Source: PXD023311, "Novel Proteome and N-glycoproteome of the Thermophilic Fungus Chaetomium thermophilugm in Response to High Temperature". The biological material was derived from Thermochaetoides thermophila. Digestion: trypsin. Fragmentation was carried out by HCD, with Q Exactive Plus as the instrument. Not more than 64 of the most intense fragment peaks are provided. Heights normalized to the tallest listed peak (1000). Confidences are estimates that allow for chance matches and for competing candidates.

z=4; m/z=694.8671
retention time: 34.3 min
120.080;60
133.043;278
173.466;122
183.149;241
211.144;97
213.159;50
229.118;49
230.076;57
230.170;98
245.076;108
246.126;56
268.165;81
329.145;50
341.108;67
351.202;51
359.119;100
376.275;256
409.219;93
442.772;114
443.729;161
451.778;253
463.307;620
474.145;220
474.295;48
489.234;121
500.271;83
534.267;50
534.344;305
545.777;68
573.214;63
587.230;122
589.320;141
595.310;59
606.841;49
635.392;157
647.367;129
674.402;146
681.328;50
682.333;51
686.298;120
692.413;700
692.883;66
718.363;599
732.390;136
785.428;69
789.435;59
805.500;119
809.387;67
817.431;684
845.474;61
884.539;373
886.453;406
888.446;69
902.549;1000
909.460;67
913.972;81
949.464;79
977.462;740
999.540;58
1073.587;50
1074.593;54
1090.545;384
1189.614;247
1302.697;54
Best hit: (tmt)-LMDEVC(cam)IVLDENDVPIGTASK(tmt)
How sure: 0.99
PTMs: a TMT 6/10/11-plex tag on the N-terminus, carbamidomethylation on C6 and a TMT 6/10/11-plex tag on K21
Formula: C114[13C]8H204N26[15N]2O40S2
Theoretical neutral mass: 2775.4440 Da
Precursor error: -1.7 ppm
Share of listed intensity explained: 77%
Bond coverage: 15 of 20
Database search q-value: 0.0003
Protein match: isopentenyl-diphosphate Delta-isomerase (CTHT_0033420, G0S5S2)
Species: Chaetomium thermophilum
Fragment ions:
- y1, 376.275
- y2, 463.307
- y3, 534.344
- y4, 635.392
- y5, 692.413
- y6, 805.500
- y7, 902.549
- y7(2+), 451.778
- b2, 474.295
- b3, 589.320
- b4, 718.363
- b5, 817.431
- b6, 977.462
- b7, 1090.545
- b8, 1189.614
- b9, 1302.697
- y5-H2O, 674.402
- y7-H2O, 884.539
- y7-H2O(2+), 442.772
- y10-H2O(2+), 606.841
- a5, 789.435
- a6, 949.464
- internal PI-CO, 183.149
- internal PI, 211.144
- internal IV, 213.159
- internal EV, 229.118
- internal ND, 230.076
- internal DE, 245.076
- internal PIG, 268.165
- internal NDV, 329.145
- internal DEN-H2O, 341.108
- internal DEN, 359.119
- internal DEND, 474.145
- Imm-C(cam), 133.043
- whole tag, 230.170